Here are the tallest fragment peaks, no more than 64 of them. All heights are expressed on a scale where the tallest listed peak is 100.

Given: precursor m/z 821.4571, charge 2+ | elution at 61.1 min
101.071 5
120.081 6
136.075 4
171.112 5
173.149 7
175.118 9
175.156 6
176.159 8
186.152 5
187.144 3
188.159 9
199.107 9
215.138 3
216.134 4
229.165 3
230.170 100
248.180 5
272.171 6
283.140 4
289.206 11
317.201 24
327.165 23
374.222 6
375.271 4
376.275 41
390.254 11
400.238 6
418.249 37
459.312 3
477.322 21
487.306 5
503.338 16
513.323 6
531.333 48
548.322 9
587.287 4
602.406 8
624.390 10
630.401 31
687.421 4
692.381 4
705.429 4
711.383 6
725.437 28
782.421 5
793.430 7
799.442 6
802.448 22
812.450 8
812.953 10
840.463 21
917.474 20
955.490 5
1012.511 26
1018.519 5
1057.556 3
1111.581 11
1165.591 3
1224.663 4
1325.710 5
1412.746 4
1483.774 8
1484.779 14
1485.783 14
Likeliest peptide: (tmt)-SLGLSDDDIVK(tmt) plus a sodium ion in place of a proton (+21.982 Da), site not determined
Estimated probability: 90%
Measured neutral mass: 1640.900 Da
Assigned peaks: intact tag = 230.170; a1 = 289.206; b1 = 317.201; y1 = 376.275; a3 = 459.312; b3 = 487.306; b5 = 687.421; y4 = 725.437; b6 = 802.448; parent-H2O++ = 812.450; parent-H2O++ isotope = 812.953; y5 = 840.463; b7 = 917.474; y6 = 955.490; y10 = 1325.710

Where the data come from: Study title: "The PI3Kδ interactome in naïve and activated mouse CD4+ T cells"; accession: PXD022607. The sample was obtained from Mus musculus. The sample: material: CD4+ T cell blasts; extract: streptavidin affinity purification; mixed: p110δ-AviTag vs control pull-down, unstimulated vs TCR-stimulated. The proteins had been digested by trypsin. Which instrument and fragmentation? Q Exactive Plus and HCD.